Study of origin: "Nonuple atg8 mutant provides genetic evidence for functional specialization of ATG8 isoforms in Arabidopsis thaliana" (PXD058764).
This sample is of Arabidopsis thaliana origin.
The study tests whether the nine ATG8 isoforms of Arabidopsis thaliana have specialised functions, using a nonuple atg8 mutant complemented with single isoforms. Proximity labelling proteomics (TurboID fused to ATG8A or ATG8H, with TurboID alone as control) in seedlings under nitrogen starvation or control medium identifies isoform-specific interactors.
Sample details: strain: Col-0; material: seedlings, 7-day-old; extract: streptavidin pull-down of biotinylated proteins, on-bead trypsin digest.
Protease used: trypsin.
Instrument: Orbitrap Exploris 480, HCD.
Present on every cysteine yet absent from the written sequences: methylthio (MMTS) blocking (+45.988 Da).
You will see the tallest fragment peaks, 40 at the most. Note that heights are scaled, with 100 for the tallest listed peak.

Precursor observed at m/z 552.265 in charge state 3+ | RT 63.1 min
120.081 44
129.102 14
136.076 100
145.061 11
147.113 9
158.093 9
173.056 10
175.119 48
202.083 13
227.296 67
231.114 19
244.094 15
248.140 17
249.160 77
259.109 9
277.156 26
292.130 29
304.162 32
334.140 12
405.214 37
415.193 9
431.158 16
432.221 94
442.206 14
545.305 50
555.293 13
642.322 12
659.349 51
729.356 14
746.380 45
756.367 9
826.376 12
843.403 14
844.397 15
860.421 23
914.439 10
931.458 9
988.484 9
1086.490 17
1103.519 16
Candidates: {"IYQFN[+0.9840]GANSNIQER": "firm"}
Elemental formula: C71H107N21O25
Measured neutral mass: 1653.773 Da
Residues whose order the peaks leave open: I1-Y2
Peak identities:
120.08	imm(F)
136.08	imm(Y)
145.06	int(N[+0.9840]G-CO)
158.09	y1-NH3
173.06	int(N[+0.9840]G)
175.12	y1
202.08	int(NS)
244.09	int(N[+0.9840]GA)
249.16	a2
277.16	b2
292.13	int(YQ)
304.16	y2
405.21	b3
415.19	y3-NH3
432.22	y3
545.31	y4
642.32	y5-NH3
659.35	y5
729.36	y6-NH3
746.38	y6
843.40	y7-NH3
860.42	y7
914.44	y8-NH3
931.46	y8
988.48	y9
1086.49	y10-NH3
1103.52	y10